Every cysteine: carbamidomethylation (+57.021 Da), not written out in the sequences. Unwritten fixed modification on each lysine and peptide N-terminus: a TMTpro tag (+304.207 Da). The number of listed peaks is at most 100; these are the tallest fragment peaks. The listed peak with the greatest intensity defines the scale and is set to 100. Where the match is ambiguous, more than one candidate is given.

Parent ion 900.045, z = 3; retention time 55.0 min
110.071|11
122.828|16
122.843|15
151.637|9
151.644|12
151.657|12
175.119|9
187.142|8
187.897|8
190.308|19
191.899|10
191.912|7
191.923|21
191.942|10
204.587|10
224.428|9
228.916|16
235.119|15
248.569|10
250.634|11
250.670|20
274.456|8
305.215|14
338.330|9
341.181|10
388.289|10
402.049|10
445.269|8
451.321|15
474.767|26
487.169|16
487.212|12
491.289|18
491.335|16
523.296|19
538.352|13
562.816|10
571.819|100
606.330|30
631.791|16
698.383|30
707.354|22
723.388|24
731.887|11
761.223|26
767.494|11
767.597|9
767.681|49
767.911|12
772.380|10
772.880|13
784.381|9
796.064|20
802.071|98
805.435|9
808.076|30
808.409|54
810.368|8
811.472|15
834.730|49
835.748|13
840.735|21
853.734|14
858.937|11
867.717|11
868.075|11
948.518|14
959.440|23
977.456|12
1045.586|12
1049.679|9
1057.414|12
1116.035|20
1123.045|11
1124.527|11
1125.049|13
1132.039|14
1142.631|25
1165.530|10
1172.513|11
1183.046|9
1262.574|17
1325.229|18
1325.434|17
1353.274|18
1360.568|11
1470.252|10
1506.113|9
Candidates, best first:
1. GTEDGS[Phospho]GS[Phospho]PHS[Phospho]PPHLCSK (fairly confident, 95%)
PTMs: phosphorylation on S6, phosphorylation on S8 and phosphorylation on S11 | Elemental formula: C91[13C]14H169N26[15N]4O44P3S | Calculated monoisotopic mass: 2697.1194 Da | Source protein: Serine/threonine-protein kinase WNK1 (Wnk1, P83741) | Position in protein: 2017-2034 | Observed mass: 2697.113 Da | Order not shown by the fragments: G1-D4, G5-S8, P9-S11
Fragment annotation: y7(2+) at 571.819, y3 at 698.383, y8-H3PO4(2+) at 606.330, y5(2+) at 474.767, y7 at 1142.631, y10-H3PO4(2+) at 723.388, b4 at 707.354, y6(2+) at 523.296, y1 at 451.321, y4 at 811.472, intact tag at 305.215, y5 at 948.518, y10(2+)+i at 772.880, y2 at 538.352, y6 at 1045.586, b8-H3PO4 at 1057.414, imm(H) at 110.071, y7-H2O(2+) at 562.816, y10(2+) at 772.380, y3-NH3(2+) at 341.181, b2-H2O at 445.269

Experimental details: The sample originates from Mus musculus. Whole brains snap-frozen, trypsin-digested, fractionated by solid-phase extraction; phosphopeptides enriched by site-specific antibody immunoaffinity (protein A beads); LC-MS/MS on Orbitrap Fusion. Recorded for this sample: material: whole brain; time: postnatal day 21; extract: phosphopeptide immunoaffinity enrichment. The digesting enzyme was trypsin. Fragmentation: HCD; instrument: Orbitrap Fusion.